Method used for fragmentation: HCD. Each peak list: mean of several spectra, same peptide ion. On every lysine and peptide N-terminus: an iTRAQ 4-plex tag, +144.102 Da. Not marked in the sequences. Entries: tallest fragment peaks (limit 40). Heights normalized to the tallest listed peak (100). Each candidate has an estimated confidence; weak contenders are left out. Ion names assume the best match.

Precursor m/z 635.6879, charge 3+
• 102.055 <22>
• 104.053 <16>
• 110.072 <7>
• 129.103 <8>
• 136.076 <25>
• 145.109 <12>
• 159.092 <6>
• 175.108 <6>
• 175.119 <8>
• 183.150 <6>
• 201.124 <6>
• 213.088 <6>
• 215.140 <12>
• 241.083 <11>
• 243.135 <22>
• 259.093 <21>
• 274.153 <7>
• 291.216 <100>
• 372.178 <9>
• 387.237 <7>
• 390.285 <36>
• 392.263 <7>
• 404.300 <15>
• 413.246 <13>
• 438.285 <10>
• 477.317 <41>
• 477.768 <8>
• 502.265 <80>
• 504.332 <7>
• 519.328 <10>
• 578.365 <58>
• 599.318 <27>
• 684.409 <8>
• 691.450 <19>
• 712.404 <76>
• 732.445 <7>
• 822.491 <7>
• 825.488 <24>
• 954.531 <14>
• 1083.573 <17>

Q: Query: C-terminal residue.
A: K = lysine.

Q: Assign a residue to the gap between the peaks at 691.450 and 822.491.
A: Between the peaks lies a gap of 131.041, matching methionine (M), for which the residue mass is 131.040.

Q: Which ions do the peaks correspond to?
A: 291.216 is y1, 390.285 is y2, 477.317 is y3, 578.365 is y4, 691.450 is y5, 822.491 is y6, 274.153 is b1, 387.237 is b2, 502.265 is b3, 599.318 is b4, 712.404 is b5, 825.488 is b6, 954.531 is b7, 1083.573 is b8, 684.409 is a5, 213.088 is int(DP), 215.140 is int(LT), 241.083 is int(EE-18), 243.135 is int(IE), 259.093 is int(EE), 372.178 is int(IEE), 102.055 is imm. E, 104.053 is imm. M, 145.109 is cleaved tag

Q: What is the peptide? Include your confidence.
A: EIDPIIEEMLTSVK (0.99)